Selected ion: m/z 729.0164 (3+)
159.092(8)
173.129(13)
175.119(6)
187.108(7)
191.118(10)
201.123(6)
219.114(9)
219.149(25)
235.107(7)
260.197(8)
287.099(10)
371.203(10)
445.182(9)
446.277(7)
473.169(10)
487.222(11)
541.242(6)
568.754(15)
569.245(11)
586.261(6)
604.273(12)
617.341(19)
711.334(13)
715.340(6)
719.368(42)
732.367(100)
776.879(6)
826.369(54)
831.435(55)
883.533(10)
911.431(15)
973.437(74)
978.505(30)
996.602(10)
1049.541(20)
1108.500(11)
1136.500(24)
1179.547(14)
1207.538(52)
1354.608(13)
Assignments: 159.092: imm. W, 187.108: a2, 191.118: internal AF-28, 219.114: internal AF, 235.107: internal YA, 260.197: y2, 287.099: internal N(deam)GN, 371.203: b3, 446.277: y3, 487.222: b8(2+), 568.754: b9(2+), 604.273: b10(2+), 617.341: y5, 715.340: y6-17, 732.367: y6, 826.369: b7, 831.435: y7, 973.437: b8, 978.505: y8, 1049.541: y9, 1108.500: a9, 1136.500: b9, 1179.547: a10, 1207.538: b10, 1354.608: b11
What it could be:
1) DVRPQDDFYAFVN(deam)GNWLK (95%)
Precursor error: -0.1 ppm | Matched intensity: 76% | Bond coverage: 10 of 17 | Protein's organism: Myxococcus xanthus

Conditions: Origin (species): Myxococcus xanthus DK 1622. Experimental condition: strain: DK1622 derivative. Peptides were generated by digestion with trypsin. The instrument in this experiment was Q Exactive.